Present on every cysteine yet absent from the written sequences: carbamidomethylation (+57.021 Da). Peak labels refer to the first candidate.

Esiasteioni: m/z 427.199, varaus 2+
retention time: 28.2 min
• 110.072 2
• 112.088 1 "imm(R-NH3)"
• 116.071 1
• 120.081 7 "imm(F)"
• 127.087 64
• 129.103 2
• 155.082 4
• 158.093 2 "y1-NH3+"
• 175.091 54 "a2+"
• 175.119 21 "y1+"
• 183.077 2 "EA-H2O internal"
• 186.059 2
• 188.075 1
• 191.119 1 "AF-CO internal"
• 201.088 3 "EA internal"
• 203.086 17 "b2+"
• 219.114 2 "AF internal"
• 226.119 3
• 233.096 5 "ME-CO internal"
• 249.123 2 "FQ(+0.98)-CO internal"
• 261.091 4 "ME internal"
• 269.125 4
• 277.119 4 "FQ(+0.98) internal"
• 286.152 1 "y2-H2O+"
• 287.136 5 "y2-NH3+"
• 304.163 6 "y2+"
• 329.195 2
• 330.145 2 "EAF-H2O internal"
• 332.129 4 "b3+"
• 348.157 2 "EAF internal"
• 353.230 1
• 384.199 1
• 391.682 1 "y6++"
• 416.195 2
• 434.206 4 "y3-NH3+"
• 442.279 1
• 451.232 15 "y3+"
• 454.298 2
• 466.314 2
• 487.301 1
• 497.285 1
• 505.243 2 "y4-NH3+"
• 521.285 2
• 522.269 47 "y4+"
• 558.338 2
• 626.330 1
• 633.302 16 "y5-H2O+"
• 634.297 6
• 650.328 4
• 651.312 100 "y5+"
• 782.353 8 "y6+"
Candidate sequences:
  AMEAFQ(+0.98)R (high)
Modified residues: deamidation on Q6
Calculated mass: 852.3800 Da
Source protein: Rhophilin-1 (RHPN1, Q8TCX5)
Protein positions: 242-248
Protein's organism: Homo sapiens
Observed mass: 852.383 Da
Order taken from the database: none

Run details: Species: Homo sapiens. The protease here was trypsin. The fragmentation method was HCD.